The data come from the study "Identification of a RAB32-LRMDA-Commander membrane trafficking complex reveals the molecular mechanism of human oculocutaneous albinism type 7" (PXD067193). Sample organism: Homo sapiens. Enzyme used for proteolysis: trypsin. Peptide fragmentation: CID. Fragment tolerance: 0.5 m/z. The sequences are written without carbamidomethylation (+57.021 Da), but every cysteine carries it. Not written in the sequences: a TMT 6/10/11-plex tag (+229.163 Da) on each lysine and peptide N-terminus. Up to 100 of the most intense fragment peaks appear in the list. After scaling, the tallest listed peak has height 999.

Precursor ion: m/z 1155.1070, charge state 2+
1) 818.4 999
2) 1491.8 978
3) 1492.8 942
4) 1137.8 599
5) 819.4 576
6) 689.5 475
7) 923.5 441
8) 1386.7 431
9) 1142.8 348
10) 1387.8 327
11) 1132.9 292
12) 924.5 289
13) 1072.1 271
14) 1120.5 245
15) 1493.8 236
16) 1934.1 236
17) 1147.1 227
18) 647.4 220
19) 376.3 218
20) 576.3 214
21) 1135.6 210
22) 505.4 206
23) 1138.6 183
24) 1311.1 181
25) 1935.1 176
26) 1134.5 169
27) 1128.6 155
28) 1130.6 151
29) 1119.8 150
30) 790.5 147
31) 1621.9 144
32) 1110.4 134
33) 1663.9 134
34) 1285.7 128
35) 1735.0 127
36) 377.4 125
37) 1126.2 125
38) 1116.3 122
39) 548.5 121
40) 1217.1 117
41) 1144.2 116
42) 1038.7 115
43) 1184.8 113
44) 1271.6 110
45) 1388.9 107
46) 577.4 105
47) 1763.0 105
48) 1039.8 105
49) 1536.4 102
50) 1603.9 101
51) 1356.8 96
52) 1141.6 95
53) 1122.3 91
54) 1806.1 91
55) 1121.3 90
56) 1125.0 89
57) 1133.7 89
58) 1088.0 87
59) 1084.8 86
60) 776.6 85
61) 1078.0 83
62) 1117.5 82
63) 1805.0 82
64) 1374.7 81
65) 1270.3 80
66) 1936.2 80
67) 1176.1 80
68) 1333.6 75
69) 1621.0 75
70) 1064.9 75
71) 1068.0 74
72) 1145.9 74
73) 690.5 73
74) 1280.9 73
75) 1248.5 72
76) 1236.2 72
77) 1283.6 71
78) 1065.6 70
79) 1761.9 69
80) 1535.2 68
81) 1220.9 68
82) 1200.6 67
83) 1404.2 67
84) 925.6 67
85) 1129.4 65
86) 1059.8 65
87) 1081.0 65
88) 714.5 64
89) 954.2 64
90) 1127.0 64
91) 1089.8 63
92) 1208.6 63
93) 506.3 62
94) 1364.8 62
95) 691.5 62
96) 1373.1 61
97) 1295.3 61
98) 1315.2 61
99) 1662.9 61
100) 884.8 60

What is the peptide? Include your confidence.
{"FQALEPNELDFEVGDK": "99%"}

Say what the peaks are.
y1 +K	376.3
y4 +VGD	647.4
y6 +FE	923.5
y7 +D	1038.7
y11	1491.8
y14 +ALE	1805.0
b2 +FQ	505.4
b3 +A	576.3
b4 +L	689.5
b5 +E	818.4
b9	1271.6
b10 +D	1386.7
b12 +FE	1662.9
b13 +V	1761.9
b8-NH3	1141.6
a5	790.5
a3 or y3	548.5
b2 13C	506.3
b3 13C	577.4
b4 13C	690.5
b5 13C	819.4
y6 13C	924.5
b10 13C	1387.8
y11 13C	1492.8
y14 13C	1806.1